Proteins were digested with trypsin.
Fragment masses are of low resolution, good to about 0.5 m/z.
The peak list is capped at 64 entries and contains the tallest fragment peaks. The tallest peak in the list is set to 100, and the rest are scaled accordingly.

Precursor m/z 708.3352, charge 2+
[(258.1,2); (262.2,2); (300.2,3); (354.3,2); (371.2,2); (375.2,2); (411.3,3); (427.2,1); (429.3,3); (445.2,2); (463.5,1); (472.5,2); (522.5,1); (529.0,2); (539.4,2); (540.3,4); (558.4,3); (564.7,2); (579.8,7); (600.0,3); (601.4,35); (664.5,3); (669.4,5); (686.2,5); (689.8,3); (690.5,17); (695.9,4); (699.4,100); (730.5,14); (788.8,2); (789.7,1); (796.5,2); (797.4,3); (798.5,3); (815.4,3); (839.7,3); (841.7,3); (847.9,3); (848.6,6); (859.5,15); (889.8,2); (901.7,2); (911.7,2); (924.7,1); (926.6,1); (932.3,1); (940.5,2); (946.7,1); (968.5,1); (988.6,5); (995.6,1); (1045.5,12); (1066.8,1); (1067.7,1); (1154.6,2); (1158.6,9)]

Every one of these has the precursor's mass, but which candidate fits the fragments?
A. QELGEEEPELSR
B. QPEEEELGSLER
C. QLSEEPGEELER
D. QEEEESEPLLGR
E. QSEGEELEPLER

Candidate A, QELGEEEPELSR. Matching b and y ions: 14 for A, 1 for B, 0 for C, 3 for D and 0 for E.

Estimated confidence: 99%
Peak labels: 699.4 (precursor-H2O++) | 601.4 (y5) | 859.5 (y7) | 730.5 (y6) | 1045.5 (y9) | 1158.6 (y10) | 579.8 (y10++) | 988.6 (y8) | 669.4 (b6-NH3) | 540.3 (b5-NH3) | 411.3 (b4-NH3) | 798.5 (b7-NH3) | 797.4 (b7-H2O) | 815.4 (b7) | 354.3 (b3-NH3) | 371.2 (b3) | 262.2 (y2) | 1154.6 (b10)